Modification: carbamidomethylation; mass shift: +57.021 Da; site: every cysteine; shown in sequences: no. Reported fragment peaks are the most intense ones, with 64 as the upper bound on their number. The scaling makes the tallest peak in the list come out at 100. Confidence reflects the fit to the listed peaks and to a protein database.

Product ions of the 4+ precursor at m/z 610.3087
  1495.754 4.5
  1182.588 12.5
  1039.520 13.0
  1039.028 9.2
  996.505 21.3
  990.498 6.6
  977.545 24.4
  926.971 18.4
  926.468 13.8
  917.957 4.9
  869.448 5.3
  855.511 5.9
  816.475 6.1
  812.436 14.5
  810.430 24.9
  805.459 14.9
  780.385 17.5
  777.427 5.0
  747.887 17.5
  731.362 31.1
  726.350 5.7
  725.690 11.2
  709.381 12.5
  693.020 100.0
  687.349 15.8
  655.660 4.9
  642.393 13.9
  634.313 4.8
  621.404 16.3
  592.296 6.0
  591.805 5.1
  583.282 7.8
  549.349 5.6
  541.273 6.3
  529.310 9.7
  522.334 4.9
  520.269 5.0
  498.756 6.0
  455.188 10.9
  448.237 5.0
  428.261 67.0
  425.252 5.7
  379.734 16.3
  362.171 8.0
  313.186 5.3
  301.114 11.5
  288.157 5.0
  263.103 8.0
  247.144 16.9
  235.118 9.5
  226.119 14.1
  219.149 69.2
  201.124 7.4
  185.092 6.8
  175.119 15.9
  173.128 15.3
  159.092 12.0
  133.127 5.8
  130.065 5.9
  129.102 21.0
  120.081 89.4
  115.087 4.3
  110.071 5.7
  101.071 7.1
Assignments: y_1 +R 175.119 | y_4 +FVK 549.349 | y_5 +C 709.381 | y_6 +T 810.430 | y_7 +W 996.505 | y_7^2 498.756 | y_8 +W 1182.588 | y_11^2 +PSK 747.887 | y_13^2 +DK 869.448 | y_14^2 +N 926.468 | y_15^2 +Q 990.498 | y_16^2 +P 1039.028 | y_16^3 693.020 | y_17^3 +D 731.362 | y_18^3 +F 780.385 | b_2 +VF 247.144 | b_3 +D 362.171 | y_8-17^2 583.282 | y_14-17^2 917.957 | a_2 219.149 | int. PS 185.092 | int. PQ 226.119 | int. FD 263.103 | int. KPS 313.186 | int. DPQN 455.188 | Imm-Q 101.071 | Imm-F 120.081 | Imm-W 159.092 | y_14^2 iso1 926.971
ID: VFDPQNDKPSKWWTCFVKR (confidence 99%)
Modified residues: only the fixed ones
Elemental formula: C113H164N30O29S
Intensity explained: 60%
Bonds covered: 13 of 18
Source protein: Actin-related protein 2/3 complex subunit 3 (ARPC3, O15145)
Precursor neutral mass: 2437.206 Da
Order not shown by the fragments: D7-K8, P9-K11, F16-K18

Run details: The sample comes from Homo sapiens. Recorded for this sample: extract: whole proteome; method: triplex SILAC (light/medium/heavy), basic reversed-phase fractionation, Q Exactive; silac mix: light DMSO, medium lenalidomide 1 uM, heavy lenalidomide 10 uM; fraction: 06. Protease for the digest: trypsin. Tandem mass spectra were obtained by HCD.